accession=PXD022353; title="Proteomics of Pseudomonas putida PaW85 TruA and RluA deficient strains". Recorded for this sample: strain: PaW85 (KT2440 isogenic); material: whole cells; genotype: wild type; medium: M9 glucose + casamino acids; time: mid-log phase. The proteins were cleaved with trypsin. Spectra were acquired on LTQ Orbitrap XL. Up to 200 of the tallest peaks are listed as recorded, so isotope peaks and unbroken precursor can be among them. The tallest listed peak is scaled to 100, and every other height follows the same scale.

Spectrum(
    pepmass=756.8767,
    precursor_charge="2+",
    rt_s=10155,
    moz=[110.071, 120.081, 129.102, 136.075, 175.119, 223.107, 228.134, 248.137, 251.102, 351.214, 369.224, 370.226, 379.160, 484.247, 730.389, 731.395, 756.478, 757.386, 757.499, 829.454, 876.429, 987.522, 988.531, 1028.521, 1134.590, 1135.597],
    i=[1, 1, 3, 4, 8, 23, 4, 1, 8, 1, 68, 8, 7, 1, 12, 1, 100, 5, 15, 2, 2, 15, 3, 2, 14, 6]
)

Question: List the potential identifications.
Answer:
1. SYQFGTVFVDPPR	99%

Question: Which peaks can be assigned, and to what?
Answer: 369.22 y3 | 223.11 a2 | 987.52 y9 | 1134.59 y10 | 730.39 y6 | 251.10 b2 | 175.12 y1 | 370.23 y3 isotope | 379.16 b3 | 1135.60 y10 isotope | 136.08 imm. Y | 988.53 y9 isotope | 829.45 y7 | 120.08 imm. F | 731.40 y6 isotope | 484.25 y4 | 351.21 y3-H2O

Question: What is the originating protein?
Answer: tRNA/tmRNA (uracil-C(5))-methyltransferase (trmA, Q88E14), residues 285 to 297.

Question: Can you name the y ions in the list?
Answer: y1, y3, y4, y6, y7, y9 and y10.